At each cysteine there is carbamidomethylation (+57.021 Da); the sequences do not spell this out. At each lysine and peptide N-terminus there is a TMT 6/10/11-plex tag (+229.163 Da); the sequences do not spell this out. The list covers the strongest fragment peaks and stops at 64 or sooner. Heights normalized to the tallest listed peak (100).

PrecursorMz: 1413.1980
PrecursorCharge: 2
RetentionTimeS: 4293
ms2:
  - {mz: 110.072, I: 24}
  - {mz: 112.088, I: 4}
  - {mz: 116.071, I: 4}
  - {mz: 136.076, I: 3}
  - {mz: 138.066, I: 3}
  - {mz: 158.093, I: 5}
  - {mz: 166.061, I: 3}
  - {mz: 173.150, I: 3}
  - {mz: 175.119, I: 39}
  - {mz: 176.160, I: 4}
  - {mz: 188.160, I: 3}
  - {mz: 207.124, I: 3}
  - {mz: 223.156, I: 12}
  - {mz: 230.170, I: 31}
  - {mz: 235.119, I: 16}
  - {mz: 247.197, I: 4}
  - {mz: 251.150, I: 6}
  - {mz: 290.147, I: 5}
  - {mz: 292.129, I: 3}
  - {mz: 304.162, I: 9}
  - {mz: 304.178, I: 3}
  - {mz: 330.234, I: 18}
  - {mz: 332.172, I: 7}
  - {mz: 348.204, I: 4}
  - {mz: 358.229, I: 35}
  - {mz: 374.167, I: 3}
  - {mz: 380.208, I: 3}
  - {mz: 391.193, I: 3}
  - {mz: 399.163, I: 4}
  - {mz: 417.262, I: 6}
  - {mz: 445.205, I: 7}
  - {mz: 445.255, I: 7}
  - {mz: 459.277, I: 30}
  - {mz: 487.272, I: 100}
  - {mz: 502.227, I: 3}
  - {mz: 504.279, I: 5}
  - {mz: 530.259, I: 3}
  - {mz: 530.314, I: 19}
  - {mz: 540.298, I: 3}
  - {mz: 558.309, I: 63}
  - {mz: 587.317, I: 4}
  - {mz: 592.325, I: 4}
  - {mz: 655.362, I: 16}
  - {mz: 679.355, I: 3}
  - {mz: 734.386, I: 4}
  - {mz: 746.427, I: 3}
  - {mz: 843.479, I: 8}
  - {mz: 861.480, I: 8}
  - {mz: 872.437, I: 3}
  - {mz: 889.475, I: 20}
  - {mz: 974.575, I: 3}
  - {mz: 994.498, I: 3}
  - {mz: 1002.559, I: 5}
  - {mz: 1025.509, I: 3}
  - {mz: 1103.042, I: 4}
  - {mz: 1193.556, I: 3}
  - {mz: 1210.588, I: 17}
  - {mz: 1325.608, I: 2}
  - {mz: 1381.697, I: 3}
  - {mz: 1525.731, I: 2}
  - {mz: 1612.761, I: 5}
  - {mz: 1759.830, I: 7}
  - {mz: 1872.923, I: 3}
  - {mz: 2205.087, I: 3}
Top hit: QEAPPHIFSISDNAYQFM(+15.99)LTDR
How sure: 0.90
Runners-up: -
Modified residues: oxidation on M18
Chemical formula: C123[13C]4H190N31[15N]O39S
Error: +4.3 ppm
Share of listed intensity explained: 86%
Backbone bonds with an ion: 10 of 21
Peak assignments: 110.072: H immonium, 112.088: R-NH3 immonium, 136.076: Y immonium, 158.093: y1-NH3+, 175.119: y1+, 207.124: PH-CO internal, 223.156: HI-CO internal, 230.170: whole tag, 235.119: PH internal, 251.150: HI internal, 290.147: y2+, 292.129: YQ internal, 330.234: a1+, 332.172: PPH internal, 348.204: PHI internal, 358.229: b1+, 374.167: y3-NH3+, 391.193: y3+, 445.255: PPHI internal, 459.277: a2+, 487.272: b2+, 504.279: y4+, 530.314: a3+, 540.298: b3-H2O+, 558.309: b3+, 587.317: y5-CH4SO+, 592.325: PPHIF internal, 655.362: b4+, 679.355: PPHIFS internal, 734.386: y6-CH4SO+, 861.480: a6+, 889.475: b6+, 1002.559: b7+, 1025.509: y8-CH4SO+, 1210.588: y10-CH4SO+, 1325.608: y11-CH4SO+, 1525.731: y13-CH4SO+, 1612.761: y14-CH4SO+, 1759.830: y15-CH4SO+, 1872.923: y16-CH4SO+

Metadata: The sample originates from Mus musculus. Sample conditions: material: skeletal muscle. Protease used: trypsin. Source instrument: Q Exactive HF.